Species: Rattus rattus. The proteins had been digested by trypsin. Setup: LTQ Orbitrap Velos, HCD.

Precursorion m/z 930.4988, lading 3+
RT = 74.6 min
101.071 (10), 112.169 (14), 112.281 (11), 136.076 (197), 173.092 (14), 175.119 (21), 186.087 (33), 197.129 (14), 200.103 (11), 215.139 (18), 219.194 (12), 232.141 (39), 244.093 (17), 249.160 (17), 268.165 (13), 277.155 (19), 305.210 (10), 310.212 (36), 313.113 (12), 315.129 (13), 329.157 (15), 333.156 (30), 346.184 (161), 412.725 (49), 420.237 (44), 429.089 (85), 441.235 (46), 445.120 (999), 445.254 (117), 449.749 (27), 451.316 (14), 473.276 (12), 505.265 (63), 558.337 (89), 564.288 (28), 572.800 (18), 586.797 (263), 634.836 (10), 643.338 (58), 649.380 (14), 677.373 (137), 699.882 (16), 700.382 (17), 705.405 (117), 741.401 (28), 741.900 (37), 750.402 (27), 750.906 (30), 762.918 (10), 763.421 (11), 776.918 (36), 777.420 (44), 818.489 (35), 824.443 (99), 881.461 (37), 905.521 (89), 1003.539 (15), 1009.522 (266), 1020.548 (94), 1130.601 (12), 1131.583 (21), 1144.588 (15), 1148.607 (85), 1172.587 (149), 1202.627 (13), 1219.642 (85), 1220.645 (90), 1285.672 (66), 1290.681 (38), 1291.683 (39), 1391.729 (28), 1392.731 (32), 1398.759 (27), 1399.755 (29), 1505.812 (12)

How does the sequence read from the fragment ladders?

A neutral mass of 2788.475 Da follows from the precursor at m/z 930.4988 with charge 3+.

y ladder from the C-terminus, baseline water + proton = 19.018:
y1 175.119: +156.101 = R
y2 232.141: +57.022 = G
y3 346.184: +114.043 = N
y4 445.254: +99.070 = V
y5 558.337: +113.083 = L/I
y6 705.405: +147.068 = F
y7 818.489: +113.084 = L/I
y8 905.521: +87.032 = S
y9 1020.548: +115.027 = D
y10 1148.607: +128.059 = Q
y11 1219.642: +71.035 = A
y12 1290.681: +71.039 = A
y13 1391.729: +101.048 = T
Final y -> MH+: 1397.75 = an unresolved gap

Here is the b series, read from the N-terminus and starting from a proton (1.007):
b1 420.237: +419.230 = D with the terminal +304.21
b3 564.288: +144.051 = a gap consistent with G + S
b4 677.373: +113.085 = L/I
b5 824.443: +147.070 = F
b6 881.461: +57.018 = G
b7 1009.522: +128.061 = Q
b8 1172.587: +163.065 = Y
b9 1285.672: +113.085 = L/I
b10 1398.759: +113.087 = L/I

Putting the steps together: [iTRAQ8plex]-D[gap 144.051]LFGQYLLTAAQDSLFLVNGR. This is not a full sequence. Leu and Ile weigh the same, so both are written L.

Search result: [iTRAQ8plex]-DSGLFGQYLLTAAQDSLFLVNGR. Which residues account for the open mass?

The gap of 144.051 is SG, calculated 144.053.
Calculated mass 2788.470 Da; observed 2788.475 Da.

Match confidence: firm, 99%
Fragment matches:
Q immonium	101.071
Y immonium	136.076
int(TA)	173.092
y1	175.119
int(GQ)	186.087
int(LT-H2O)	197.129
int(AQ)	200.103
int(LT)	215.139
y2	232.141
int(QD)	244.093
int(YL-CO)	249.160
int(YL)	277.155
cleaved tag	305.210
int(AQD)	315.129
y3-NH3	329.157
int(FGQ)	333.156
y3	346.184
b1	420.237
y4	445.254
y5	558.337
b3	564.288
a4	649.380
b4	677.373
y6	705.405
y7	818.489
b5	824.443
b6	881.461
y8	905.521
b7	1009.522
y9	1020.548
y10-H2O	1130.601
y10-NH3	1131.583
a8	1144.588
y10	1148.607
b8	1172.587
y11-NH3	1202.627
y11	1219.642
y11 13C	1220.645
b9	1285.672
y12	1290.681
y12 13C	1291.683
y13	1391.729
y13 13C	1392.731
b10	1398.759
b10 13C	1399.755